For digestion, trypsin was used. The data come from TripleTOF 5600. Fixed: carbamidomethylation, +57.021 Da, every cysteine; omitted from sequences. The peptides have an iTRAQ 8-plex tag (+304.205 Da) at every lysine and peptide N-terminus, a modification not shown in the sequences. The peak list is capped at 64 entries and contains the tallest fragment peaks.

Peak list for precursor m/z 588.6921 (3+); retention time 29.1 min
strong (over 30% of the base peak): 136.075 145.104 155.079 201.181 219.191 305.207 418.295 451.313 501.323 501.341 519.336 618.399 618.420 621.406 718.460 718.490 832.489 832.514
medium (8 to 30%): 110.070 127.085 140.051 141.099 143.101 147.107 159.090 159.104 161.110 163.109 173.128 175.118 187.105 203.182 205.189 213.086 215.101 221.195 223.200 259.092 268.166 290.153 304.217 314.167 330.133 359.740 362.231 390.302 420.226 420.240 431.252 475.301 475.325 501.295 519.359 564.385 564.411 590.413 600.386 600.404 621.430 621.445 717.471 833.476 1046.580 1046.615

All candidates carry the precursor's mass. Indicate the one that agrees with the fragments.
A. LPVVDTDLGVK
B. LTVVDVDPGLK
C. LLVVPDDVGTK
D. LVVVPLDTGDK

Pick B, LTVVDVDPGLK. The b and y ion matches total 2 for A, 11 for B, 2 for C and 3 for D.

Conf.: 99%
Annotated peaks:
y(1) 451.313
y(2) 564.411
y(3) 621.430
y(4) 718.490
y(4)++ 359.740
b(1) 418.295
b(2) 519.336
b(3) 618.420
b(4) 717.471
b(5) 832.514
b(7) 1046.615
b(2)-H2O 501.341
b(3)-H2O 600.404
a(1) 390.302
a(3) 590.413
internal PGL 268.166
internal DVD 330.133